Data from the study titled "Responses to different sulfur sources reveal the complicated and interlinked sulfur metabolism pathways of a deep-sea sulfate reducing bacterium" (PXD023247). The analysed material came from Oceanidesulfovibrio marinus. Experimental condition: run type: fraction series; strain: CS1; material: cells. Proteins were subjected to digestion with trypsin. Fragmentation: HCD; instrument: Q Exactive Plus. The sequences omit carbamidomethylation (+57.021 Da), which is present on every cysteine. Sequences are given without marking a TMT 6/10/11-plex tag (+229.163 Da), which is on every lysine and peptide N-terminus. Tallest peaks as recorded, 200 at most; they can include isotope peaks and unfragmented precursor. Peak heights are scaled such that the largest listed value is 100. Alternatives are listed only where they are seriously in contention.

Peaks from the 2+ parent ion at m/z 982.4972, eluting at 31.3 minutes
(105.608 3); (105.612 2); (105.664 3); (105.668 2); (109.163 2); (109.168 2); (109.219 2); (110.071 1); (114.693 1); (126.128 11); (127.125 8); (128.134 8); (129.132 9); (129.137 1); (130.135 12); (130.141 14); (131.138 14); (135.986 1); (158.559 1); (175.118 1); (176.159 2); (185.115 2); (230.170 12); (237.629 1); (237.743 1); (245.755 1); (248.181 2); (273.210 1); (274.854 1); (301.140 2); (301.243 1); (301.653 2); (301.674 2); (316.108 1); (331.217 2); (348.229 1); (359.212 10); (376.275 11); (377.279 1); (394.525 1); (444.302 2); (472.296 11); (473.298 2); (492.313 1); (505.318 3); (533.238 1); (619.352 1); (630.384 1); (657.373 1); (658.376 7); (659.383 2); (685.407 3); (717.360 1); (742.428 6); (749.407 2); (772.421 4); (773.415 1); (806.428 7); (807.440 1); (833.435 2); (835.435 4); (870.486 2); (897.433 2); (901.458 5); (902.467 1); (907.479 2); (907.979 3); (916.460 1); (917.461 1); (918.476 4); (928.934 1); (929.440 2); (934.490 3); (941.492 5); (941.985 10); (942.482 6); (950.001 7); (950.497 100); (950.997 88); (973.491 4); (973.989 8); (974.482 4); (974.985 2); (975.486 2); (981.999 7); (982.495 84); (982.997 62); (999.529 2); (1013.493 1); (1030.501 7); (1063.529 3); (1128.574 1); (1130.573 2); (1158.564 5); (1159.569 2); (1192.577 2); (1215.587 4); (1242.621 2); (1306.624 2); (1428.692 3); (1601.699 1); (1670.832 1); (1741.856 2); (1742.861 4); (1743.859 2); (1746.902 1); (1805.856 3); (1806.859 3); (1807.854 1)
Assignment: ELWNEEQGPM[Oxidation]EK (near certain, 99%)
Modified residues: oxidation on M10
Molecular formula: C80[13C]8H136N18[15N]2O28S
Mass error: +1.8 ppm
Intensity explained: 82%
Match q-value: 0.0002
Precursor neutral mass: 1962.980 Da
Residues the ladder does not order: P9-M10
Fragment assignments:
| m/z | ion |
|---|---|
| 950.497 | precursor-CH4SO++ |
| 950.997 | precursor-CH4SO++ isotope |
| 982.495 | precursor++ |
| 982.997 | precursor++ isotope |
| 130.141 | reporter ion |
| 131.138 | reporter ion |
| 130.135 | reporter ion |
| 230.170 | tag ion |
| 472.296 | b2 |
| 126.128 | reporter ion |
| 376.275 | y1 |
| 359.212 | b1 |
| 129.132 | reporter ion |
| 127.125 | reporter ion |
| 973.989 | precursor-NH3++ |
| 128.134 | reporter ion |
| 1030.501 | b6 |
| 806.428 | y5 |
| 658.376 | b3 |
| 742.428 | y5-CH4SO |
| 901.458 | b5 |
| 1158.564 | b7 |
| 973.491 | precursor-H2O++ |
| 772.421 | b4 |
| 974.482 | precursor-NH3++ isotope |
| 1215.587 | b8 |
| 934.490 | y6 |
| 685.407 | y4-CH4SO |
| 505.318 | y2 |
| 1428.692 | y10-CH4SO |
| 1063.529 | y7 |
| 749.407 | y4 |
| 870.486 | y6-CH4SO |
| 1242.621 | y9-CH4SO |
| 331.217 | a1 |
| 1192.577 | y8 |
| 1306.624 | y9 |
| 999.529 | y7-CH4SO |
| 444.302 | a2 |
| 975.486 | precursor-NH3++ 3rd isotope |
| 974.985 | precursor-NH3++ 2nd isotope |
| 1130.573 | a7 |
| 659.383 | b3 isotope |
| 1159.569 | b7 isotope |
| 473.298 | b2 isotope |
| 129.137 | reporter ion |
| 917.461 | y6-NH3 |
| 1128.574 | y8-CH4SO |
| 377.279 | y1 isotope |
| 902.467 | b5 isotope |
| 630.384 | a3 |